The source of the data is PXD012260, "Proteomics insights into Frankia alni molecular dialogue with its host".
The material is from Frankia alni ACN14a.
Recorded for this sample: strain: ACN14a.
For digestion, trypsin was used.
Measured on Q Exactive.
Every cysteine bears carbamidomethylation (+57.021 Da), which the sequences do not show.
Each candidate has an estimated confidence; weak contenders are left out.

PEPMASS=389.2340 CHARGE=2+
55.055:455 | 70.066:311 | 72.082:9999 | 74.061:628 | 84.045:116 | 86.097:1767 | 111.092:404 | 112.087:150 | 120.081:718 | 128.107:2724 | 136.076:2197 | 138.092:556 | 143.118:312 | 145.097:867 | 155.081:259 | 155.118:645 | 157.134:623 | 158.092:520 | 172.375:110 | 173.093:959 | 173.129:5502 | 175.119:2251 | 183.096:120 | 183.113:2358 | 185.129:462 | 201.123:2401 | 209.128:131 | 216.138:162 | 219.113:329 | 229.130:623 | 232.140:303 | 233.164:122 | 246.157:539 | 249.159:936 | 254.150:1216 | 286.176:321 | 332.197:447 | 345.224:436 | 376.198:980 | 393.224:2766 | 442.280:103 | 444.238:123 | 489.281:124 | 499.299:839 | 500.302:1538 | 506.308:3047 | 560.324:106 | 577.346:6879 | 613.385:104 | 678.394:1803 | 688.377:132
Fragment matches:
- immonium V, 72.082
- immonium T, 74.061
- immonium L/I, 86.097
- immonium R-NH3, 112.087
- immonium F, 120.081
- internal TA-CO, 145.097
- internal TA-H2O, 155.081
- internal AL-CO, 157.134
- y1-NH3, 158.092
- internal TA, 173.093
- a2, 173.129
- y1, 175.119
- b2-H2O, 183.113
- internal AL, 185.129
- b2, 201.123
- internal FA, 219.113
- y2-NH3, 229.130
- y2, 246.157
- b3-H2O, 254.150
- internal TAL, 286.176
- internal ALF, 332.197
- y3-NH3, 376.198
- y3, 393.224
- y4-NH3, 489.281
- y4, 506.308
- y5-NH3, 560.324
- y5, 577.346
- y6, 678.394
Leading candidate: VTALFAR
Assignment confidence: very strong, 99%
Elemental formula: C36H60N10O9 | Theoretical neutral mass: 776.4545 Da | Precursor error: -1.3 ppm | Explained intensity: 79% | Cleavages seen: 6 of 6 | Taxon: Frankia alni | Observed mass: 776.453 Da